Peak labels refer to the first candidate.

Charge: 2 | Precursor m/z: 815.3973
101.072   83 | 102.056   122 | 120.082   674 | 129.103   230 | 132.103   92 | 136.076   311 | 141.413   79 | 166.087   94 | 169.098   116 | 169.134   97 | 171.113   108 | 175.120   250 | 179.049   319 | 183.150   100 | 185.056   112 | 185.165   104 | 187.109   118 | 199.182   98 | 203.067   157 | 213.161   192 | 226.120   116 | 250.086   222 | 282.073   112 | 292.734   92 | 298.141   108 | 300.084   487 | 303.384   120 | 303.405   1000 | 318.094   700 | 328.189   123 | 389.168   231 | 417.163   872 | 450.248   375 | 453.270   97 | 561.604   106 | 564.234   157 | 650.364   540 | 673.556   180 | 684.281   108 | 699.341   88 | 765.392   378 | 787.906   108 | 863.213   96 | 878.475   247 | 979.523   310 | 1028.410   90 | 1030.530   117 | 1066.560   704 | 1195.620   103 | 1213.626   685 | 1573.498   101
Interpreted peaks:
- y1 +R, 175.120
- y3 +FQ, 450.248
- y5 +SI, 650.364
- y6 +D, 765.392
- y7 +I, 878.475
- y8 +T, 979.523
- y9 +S, 1066.560
- y10 +F, 1213.626
- b2 +(fo)-SS, 203.067
- b3 +D, 318.094
- b4 +V, 417.163
- b5 +F, 564.234
- y10-H2O, 1195.620
- b2-H2O, 185.056
- b3-H2O, 300.084
- a4, 389.168
- Q immonium, 101.072
- F immonium, 120.082
Assignment: (fo)-SSDVFSTIDSIFQR (85%)
Mass error: +7.3 ppm
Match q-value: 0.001
Protein match: Adenylate kinase 2 (Ak2, Q9U915)
Order not fixed by the main ion series: S1-S2, S10-I11, F12-Q13

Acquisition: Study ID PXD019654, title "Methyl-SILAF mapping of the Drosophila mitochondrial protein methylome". Organism: Drosophila melanogaster. Proteins were digested with trypsin. Fragmentation was carried out by HCD.